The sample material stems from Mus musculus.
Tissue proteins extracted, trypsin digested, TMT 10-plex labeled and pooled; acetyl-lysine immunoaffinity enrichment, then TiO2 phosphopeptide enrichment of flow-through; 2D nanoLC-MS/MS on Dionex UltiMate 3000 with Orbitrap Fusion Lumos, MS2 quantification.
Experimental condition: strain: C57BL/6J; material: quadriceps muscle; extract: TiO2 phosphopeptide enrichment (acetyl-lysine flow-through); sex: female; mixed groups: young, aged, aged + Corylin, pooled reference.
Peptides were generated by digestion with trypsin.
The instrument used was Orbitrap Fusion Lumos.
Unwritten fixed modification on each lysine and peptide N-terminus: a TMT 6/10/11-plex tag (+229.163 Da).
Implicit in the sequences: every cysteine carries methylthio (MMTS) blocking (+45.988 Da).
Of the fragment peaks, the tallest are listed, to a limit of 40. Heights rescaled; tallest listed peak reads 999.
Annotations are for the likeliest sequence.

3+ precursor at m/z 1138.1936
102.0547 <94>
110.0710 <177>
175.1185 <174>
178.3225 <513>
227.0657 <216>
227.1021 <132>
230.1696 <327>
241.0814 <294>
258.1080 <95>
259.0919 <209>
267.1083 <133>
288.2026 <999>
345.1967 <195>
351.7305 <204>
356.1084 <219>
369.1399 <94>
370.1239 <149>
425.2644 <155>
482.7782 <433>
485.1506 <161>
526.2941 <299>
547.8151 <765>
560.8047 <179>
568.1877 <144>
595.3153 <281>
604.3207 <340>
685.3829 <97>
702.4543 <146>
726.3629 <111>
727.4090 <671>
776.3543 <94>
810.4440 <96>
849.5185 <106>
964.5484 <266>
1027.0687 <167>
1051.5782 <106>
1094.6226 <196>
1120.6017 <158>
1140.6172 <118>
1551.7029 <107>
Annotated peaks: y2 (288.2026), y6 (727.4090), b4^2 (482.7782), cleaved tag (230.1696), b5^2 (526.2941), b4 (964.5484), b2^2 (351.7305), b1 (345.1967), immonium H (110.0710), y1 (175.1185), b3^2 (425.2644), b2 (702.4543), HE internal (267.1083), b3 (849.5185), b5 (1051.5782), y7-H3PO4 (810.4440), immonium E (102.0547)
Candidate peptides:
1. DKFDSCSFDLEVHESTGTT(ph)PNIDIR picked at isotope +2 (confidence 80%)
Precursor neutral mass: 3411.559 Da (M+2 peak)